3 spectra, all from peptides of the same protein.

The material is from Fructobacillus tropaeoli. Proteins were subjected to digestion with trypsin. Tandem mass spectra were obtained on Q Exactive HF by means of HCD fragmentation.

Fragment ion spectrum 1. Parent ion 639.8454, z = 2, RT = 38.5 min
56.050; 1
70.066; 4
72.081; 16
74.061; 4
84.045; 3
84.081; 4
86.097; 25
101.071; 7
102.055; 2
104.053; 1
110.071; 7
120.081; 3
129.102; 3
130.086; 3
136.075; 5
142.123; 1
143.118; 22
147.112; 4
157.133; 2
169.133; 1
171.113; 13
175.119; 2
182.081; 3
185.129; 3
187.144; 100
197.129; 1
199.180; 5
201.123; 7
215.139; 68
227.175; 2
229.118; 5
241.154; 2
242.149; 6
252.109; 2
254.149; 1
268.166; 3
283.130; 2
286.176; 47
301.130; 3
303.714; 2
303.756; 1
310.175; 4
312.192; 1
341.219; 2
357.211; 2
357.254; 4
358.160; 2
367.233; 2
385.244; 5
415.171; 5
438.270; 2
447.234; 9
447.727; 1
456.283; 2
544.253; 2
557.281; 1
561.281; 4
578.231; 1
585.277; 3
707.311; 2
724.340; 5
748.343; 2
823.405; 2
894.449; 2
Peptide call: TLAVAVYNHYK - 99%
Labelled peaks: 147.112 y1; 310.175 y2; 447.234 y3; 561.281 y4; 724.340 y5; 823.405 y6; 894.449 y7; 447.727 y7++; 215.139 b2; 286.176 b3; 385.244 b4; 456.283 b5; 129.102 y1-H2O; 130.086 y1-NH3; 544.253 y4-NH3; 707.311 y5-NH3; 197.129 b2-H2O; 268.166 b3-H2O; 367.233 b4-H2O; 438.270 b5-H2O; 74.061 a1; 187.144 a2; 143.118 internal AV-CO; 157.133 internal LA-CO; 171.113 internal AV; 185.129 internal LA; 242.149 internal AVA; 252.109 internal NH; 301.130 internal HY; 341.219 internal AVAV; 415.171 internal YNH; 578.231 internal YNHY; 72.081 immonium V; 84.081 immonium K-NH3; 86.097 immonium L/I; 110.071 immonium H; 136.075 immonium Y

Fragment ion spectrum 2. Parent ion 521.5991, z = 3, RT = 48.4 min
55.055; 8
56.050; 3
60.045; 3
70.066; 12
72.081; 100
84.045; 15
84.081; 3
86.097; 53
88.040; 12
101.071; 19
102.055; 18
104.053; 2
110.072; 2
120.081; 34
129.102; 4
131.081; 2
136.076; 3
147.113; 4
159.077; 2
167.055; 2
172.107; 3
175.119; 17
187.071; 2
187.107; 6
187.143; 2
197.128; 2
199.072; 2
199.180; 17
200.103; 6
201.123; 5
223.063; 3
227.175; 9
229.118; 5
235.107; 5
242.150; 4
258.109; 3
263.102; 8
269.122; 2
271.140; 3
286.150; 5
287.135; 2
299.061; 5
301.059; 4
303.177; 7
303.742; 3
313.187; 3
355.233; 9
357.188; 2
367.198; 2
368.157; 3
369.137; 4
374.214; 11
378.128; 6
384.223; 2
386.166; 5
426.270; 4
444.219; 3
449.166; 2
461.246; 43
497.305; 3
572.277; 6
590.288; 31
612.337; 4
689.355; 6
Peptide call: LLQAADFDVESAQR - 99%
Labelled peaks: 175.119 y1; 303.177 y2; 374.214 y3; 461.246 y4; 590.288 y5; 689.355 y6; 227.175 b2; 355.233 b3; 426.270 b4; 497.305 b5; 612.337 b6; 286.150 y2-NH3; 357.188 y3-NH3; 444.219 y4-NH3; 572.277 y5-H2O; 287.135 y5-NH3++; 199.180 a2; 131.081 internal SA-CO; 159.077 internal SA; 172.107 internal QA-CO; 187.071 internal AD; 200.103 internal QA; 201.123 internal VE-CO; 229.118 internal VE; 235.107 internal DF-CO; 242.150 internal LQ; 258.109 internal AAD; 263.102 internal DF; 271.140 internal QAA; 313.187 internal LQA; 378.128 internal DFD; 384.223 internal LQAA; 386.166 internal QAAD; 449.166 internal ADFD; 60.045 immonium S; 72.081 immonium V; 84.045 immonium E-H2O; 86.097 immonium L/I; 88.040 immonium D; 101.071 immonium Q; 102.055 immonium E; 120.081 immonium F

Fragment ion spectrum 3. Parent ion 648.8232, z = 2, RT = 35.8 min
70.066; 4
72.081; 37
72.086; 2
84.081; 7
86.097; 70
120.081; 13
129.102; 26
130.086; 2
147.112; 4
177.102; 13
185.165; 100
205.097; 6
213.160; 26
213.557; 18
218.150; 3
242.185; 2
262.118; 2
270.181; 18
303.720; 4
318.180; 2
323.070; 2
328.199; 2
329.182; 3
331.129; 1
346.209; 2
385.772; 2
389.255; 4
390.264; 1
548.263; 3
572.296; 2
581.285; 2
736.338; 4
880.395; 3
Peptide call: VIGFGSSTSDQAK - 99%
Labelled peaks: 147.112 y1; 218.150 y2; 346.209 y3; 548.263 y5; 736.338 y7; 880.395 y9; 213.160 b2; 270.181 b3; 129.102 y1-H2O; 130.086 y1-NH3; 328.199 y3-H2O; 329.182 y3-NH3; 185.165 a2; 242.185 a3; 177.102 internal GF-CO; 205.097 internal GF; 262.118 internal GFG; 318.180 internal IGF; 72.081 immonium V; 84.081 immonium K-NH3; 86.097 immonium L/I; 120.081 immonium F

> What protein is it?
ATP-dependent Clp protease ATP-binding subunit ClpX (clpX, A0A3F3GX74).

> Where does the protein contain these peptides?
TLAVAVYNHYK (96-106), LLQAADFDVESAQR (175-188), VIGFGSSTSDQAK (276-288).

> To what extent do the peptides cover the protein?
Residue count: 38 covered of 428 total (9%).